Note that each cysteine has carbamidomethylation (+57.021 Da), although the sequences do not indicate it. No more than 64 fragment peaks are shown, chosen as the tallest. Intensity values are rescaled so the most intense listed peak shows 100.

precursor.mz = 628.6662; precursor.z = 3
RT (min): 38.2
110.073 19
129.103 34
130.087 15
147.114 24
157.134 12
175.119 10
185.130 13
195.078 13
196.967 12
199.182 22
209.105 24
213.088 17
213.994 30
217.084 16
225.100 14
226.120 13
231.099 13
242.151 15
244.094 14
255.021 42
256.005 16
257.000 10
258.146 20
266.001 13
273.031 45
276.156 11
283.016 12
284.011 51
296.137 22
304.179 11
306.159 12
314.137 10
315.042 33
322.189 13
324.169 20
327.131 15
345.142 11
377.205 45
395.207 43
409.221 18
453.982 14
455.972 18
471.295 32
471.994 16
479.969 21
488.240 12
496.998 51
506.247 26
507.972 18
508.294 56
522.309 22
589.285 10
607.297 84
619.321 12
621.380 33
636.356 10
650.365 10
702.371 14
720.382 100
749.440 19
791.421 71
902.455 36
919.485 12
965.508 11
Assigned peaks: {"110.073": "imm H", "129.103": "y1-H2O+", "130.087": "y1-NH3+", "147.114": "y1+", "157.134": "int. AI-CO", "185.130": "int. AI", "209.105": "int. HA", "213.088": "int. TE-H2O", "217.084": "int. TD", "225.100": "int. SH", "231.099": "int. TE", "242.151": "int. LQ", "244.094": "int. DQ", "258.146": "y2-H2O+", "276.156": "y2+", "296.137": "int. SHA", "306.159": "b3-H2O+", "322.189": "int. HAI", "324.169": "b3+", "327.131": "int. QTD-H2O", "345.142": "int. QTD", "377.205": "y3+", "395.207": "b4+", "409.221": "int. SHAI", "488.240": "y4-H2O+", "506.247": "y4+", "508.294": "b5+", "589.285": "y5-H2O+", "607.297": "y5+", "621.380": "b6+", "702.371": "y6-H2O+", "720.382": "y6+", "749.440": "b7+", "791.421": "y7+", "902.455": "y8-NH3+", "919.485": "y8+", "965.508": "b9+"}
Sequences that fit: {"VSHAILQTDQALTETEK": 0.99}
Modifications: none
Formula: C80H134N22O30
Calculated monoisotopic mass: 1882.9636 Da
Intensity explained: 62%
Organism: Homo sapiens
Precursor neutral mass: 1882.977 Da

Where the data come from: The sample comes from Homo sapiens. Fragmented using HCD.